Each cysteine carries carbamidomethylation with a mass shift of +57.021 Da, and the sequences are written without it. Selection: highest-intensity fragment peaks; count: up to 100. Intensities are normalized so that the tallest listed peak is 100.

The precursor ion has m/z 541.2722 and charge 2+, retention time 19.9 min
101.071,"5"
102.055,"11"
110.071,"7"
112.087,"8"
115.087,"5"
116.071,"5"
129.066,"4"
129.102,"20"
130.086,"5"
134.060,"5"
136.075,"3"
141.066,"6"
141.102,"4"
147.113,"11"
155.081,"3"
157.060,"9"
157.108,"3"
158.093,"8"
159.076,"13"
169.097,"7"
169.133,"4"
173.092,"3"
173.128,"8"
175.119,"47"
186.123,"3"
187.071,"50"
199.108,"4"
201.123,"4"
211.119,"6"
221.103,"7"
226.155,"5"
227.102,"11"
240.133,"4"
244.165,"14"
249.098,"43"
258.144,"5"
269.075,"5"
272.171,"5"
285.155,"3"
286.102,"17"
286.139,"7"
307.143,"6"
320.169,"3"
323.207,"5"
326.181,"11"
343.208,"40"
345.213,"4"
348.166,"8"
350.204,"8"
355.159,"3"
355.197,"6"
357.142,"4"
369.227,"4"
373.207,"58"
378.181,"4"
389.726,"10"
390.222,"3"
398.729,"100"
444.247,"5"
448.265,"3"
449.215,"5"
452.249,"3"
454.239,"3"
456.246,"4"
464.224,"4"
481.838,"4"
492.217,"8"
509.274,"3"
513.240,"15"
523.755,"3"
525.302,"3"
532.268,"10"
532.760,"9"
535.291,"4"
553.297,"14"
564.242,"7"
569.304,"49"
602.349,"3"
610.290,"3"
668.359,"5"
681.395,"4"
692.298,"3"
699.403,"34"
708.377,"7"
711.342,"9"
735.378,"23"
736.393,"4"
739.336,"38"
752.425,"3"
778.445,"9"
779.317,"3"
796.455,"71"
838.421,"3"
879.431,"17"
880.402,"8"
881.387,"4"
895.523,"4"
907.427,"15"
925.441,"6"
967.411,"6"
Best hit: [Formyl]-QEARPEPAR
Estimated confidence: fairly confident
Other contenders: none in contention
Theoretical neutral mass: 1080.5312 Da
Mass error: -1.3 ppm
Intensity explained: 43%
Backbone bonds with an ion: 7 of 8
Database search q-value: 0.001
Source protein: Double-stranded RNA-specific adenosine deaminase (ADAR, P55265)
Position in protein: 423-431
Organism: Homo sapiens
Neutral mass: 1080.530 Da
Order taken from the database: P7-A8
Assignments: 101.071 (imm(Q)), 102.055 (imm(E)), 112.087 (imm(R-NH3)), 129.066 (a1), 141.102 (int PA-CO), 157.060 (b1), 157.108 (y1-H2O), 158.093 (y1-NH3), 169.097 (int PA), 175.119 (y1), 199.108 (int PE-CO), 227.102 (int PE), 269.075 (b2-NH3), 285.155 (y5 2+), 286.102 (b2), 326.181 (y3-NH3), 343.208 (y3), 357.142 (b3), 398.729 (y7 2+), 454.239 (y4-H2O), 513.240 (b4), 532.268 (prec-H2O 2+), 532.760 (prec-NH3 2+), 569.304 (y5), 610.290 (b5), 708.377 (y6-NH3), 711.342 (a6), 739.336 (b6), 879.431 (a8), 907.427 (b8)

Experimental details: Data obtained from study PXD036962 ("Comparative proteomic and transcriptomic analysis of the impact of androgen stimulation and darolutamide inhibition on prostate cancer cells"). Source organism: Homo sapiens. The enzyme used for digestion was trypsin. Recorded with HCD fragmentation (instrument: Q Exactive Plus).